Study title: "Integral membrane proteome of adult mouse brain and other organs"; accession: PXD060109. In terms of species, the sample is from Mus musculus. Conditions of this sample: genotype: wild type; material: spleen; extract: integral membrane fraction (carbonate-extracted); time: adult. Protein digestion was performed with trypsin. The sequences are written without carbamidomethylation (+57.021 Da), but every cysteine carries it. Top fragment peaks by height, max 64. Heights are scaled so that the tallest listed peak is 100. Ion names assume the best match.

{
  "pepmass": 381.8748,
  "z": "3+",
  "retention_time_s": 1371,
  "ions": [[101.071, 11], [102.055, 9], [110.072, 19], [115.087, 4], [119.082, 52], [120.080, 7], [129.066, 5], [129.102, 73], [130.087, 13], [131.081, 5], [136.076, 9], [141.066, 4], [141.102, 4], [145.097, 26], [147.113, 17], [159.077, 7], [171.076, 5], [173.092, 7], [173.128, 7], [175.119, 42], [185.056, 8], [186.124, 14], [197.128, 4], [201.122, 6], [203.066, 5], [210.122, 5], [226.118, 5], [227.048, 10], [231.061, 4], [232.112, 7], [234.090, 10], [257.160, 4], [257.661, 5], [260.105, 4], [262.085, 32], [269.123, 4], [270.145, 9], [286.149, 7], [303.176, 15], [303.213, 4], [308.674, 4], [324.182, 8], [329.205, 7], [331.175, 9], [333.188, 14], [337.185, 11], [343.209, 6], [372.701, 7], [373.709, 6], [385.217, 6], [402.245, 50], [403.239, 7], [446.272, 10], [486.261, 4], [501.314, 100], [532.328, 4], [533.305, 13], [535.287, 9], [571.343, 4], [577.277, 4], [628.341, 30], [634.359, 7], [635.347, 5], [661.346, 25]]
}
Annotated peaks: 175.119 -> y1, 628.341 -> y5, 486.261 -> y9(2+), 173.092 -> b2, 145.097 -> a2, 101.071 -> immonium Q
Best hit: TASAGKPLQDR
Conf.: 50%